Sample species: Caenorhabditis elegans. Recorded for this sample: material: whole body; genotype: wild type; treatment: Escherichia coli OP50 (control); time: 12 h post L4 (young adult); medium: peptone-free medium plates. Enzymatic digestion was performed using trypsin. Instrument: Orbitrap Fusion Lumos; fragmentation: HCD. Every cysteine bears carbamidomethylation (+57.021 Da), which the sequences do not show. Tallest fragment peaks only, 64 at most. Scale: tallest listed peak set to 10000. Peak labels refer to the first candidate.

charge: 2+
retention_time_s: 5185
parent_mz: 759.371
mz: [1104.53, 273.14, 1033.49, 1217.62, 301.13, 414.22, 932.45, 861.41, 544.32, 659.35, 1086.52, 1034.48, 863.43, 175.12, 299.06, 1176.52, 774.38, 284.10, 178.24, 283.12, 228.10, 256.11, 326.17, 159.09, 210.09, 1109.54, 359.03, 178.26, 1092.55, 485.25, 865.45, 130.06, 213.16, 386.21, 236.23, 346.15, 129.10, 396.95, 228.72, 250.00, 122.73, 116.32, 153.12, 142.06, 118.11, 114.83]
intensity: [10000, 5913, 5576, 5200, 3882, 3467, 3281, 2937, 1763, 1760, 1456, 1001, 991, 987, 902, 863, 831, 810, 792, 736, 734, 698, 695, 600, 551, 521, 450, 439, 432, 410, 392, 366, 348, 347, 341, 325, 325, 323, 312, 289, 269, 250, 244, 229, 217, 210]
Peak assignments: y1 +R = 175.12, y4 +QQI = 544.32, y5 +D = 659.35, y6 +D = 774.38, y7 +S = 861.41, y8 +A = 932.45, y9 +T = 1033.49, y10 +A = 1104.53, y11 +I = 1217.62, b2 +NW = 301.13, b3 +I = 414.22, b4 +A = 485.25, y10-H2O = 1086.52, b2-H2O = 283.12, b2-NH3 = 284.10, a2 = 273.14, immonium W = 159.09
Peptide matches: {"NWIATASDDQQIR": "almost certain, 99%"}
Elemental formula: C64H100N20O23
Explained intensity: 78%
Bond coverage: 9 of 12
Protein match: Beta'-coat protein (CELE_Y41C4A.32, A0A1D3PDA8)